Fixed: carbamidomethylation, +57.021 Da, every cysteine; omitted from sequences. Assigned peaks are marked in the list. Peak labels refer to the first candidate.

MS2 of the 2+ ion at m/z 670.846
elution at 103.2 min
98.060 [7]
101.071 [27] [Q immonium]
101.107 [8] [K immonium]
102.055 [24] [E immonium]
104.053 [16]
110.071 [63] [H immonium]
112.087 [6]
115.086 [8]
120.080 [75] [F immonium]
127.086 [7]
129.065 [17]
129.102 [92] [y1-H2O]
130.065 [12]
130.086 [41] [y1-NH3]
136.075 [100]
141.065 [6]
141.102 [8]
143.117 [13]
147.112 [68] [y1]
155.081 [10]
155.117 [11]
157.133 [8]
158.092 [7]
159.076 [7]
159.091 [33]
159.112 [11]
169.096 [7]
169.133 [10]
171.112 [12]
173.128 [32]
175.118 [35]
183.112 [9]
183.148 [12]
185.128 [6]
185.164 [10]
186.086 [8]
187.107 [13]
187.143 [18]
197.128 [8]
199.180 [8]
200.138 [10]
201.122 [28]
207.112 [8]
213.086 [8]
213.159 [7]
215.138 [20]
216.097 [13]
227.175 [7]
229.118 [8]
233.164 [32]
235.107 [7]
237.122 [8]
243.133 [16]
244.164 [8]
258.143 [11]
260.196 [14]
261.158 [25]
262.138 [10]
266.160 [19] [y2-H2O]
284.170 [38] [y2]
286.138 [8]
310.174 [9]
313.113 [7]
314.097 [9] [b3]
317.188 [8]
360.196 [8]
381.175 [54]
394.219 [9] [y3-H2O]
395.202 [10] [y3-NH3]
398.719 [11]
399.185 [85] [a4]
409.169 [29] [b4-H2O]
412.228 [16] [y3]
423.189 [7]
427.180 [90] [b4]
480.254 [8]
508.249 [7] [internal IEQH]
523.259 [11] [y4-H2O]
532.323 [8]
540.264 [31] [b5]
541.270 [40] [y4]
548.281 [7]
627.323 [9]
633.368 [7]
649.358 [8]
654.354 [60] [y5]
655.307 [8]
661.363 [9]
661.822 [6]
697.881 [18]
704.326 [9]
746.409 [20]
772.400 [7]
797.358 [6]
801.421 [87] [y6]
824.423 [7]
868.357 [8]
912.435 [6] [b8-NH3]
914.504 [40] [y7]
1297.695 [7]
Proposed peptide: [-17.0265]-QDSILFIEQHK
Estimated probability: 99%
Also possible: n/a
Modified residues: cyclisation to pyroglutamate on the N-terminus; Chemical formula: C61H93N15O19; Explained intensity: 50%; Cleavages seen: 8 of 10; Protein match: Thyroid hormone receptor interactor 10 (TRIP10, A0A671U1B1); Location: 268-278; Order not fixed by the main ion series: Q1-S3

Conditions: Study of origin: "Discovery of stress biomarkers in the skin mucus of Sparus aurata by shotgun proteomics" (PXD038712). The sample analysed here came from Sparus aurata. Recorded for this sample: material: skin mucus; treatment: hypoxia. The proteins had been digested by trypsin. Instrument of acquisition: Q Exactive.